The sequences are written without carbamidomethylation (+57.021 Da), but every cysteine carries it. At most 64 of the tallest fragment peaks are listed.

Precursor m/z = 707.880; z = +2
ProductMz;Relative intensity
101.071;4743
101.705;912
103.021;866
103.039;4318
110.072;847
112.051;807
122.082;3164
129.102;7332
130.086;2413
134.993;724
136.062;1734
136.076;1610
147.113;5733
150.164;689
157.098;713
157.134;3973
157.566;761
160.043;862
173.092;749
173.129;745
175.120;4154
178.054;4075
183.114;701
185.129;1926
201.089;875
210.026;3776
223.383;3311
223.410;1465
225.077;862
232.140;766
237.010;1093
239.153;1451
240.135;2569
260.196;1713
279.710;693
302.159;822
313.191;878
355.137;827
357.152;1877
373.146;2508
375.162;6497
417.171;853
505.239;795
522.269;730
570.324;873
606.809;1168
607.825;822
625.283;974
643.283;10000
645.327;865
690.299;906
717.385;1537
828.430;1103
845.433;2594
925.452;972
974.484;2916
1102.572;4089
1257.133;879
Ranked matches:
1) ALQKEQEEQALK	near certain, 99%
Calculated mass: 1413.7464 Da; Bond coverage: 7 of 11; Source protein: Eukaryotic translation initiation factor 3 subunit J (HCR1, Q05775); Protein positions: 115-126; Neutral mass: 1413.745 Da
Marked peaks: 147.113 is y1 | 260.196 is y2 | 717.385 is y6 | 845.433 is y7 | 974.484 is y8 | 1102.572 is y9 | 185.129 is b2 | 313.191 is b3 | 570.324 is b5 | 129.102 is y1-H2O | 130.086 is y1-NH3 | 606.809 is y10-H2O++ | 157.134 is a2 | 101.071 is Imm-Q

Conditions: The study covers Chlamydomonas reinhardtii and Saccharomyces cerevisiae. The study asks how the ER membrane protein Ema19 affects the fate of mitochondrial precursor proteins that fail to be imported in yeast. Conditions of this sample: material: cell lysate; medium: full medium with 2% glucose; extract: GFP-Trap co-immunoprecipitation, on-bead tryptic digest. Proteins were proteolysed with trypsin. The peptides were measured on Q Exactive HF. Fragment peaks have been charge-reduced to 1+ wherever their charge could be determined.